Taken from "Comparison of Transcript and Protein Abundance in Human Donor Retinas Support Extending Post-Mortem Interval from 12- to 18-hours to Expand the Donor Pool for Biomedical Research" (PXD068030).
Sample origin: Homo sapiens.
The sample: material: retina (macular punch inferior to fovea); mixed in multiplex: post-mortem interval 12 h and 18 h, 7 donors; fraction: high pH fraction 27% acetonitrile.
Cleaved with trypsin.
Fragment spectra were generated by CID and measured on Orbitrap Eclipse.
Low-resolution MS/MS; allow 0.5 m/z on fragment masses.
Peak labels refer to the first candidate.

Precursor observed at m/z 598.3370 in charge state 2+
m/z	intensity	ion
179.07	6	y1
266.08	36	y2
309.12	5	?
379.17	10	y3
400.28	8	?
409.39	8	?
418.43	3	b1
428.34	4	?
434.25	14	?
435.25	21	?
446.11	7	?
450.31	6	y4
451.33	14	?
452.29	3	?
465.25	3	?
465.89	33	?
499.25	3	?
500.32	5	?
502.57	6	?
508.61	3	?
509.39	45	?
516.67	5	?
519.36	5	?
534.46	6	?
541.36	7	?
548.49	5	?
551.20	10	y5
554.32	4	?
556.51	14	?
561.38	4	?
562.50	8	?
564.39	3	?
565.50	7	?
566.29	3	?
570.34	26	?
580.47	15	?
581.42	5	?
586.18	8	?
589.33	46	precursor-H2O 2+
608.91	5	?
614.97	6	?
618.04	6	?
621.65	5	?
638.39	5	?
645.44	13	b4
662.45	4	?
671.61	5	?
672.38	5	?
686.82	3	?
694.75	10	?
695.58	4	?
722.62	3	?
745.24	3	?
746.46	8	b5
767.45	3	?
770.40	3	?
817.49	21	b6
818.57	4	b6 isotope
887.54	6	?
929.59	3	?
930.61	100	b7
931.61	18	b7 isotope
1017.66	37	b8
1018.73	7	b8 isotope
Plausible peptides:
  [+304.2071]-LAGVTALSC[+57.0215] (very high)
Mods: a TMTpro tag on the N-terminus and carbamidomethylation on C9
Chemical formula: C45[13C]7H91N11[15N]2O16S
Precursor error: -0.7 ppm
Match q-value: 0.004
Measured neutral mass: 1194.659 Da
Termini: one end was not made by the enzyme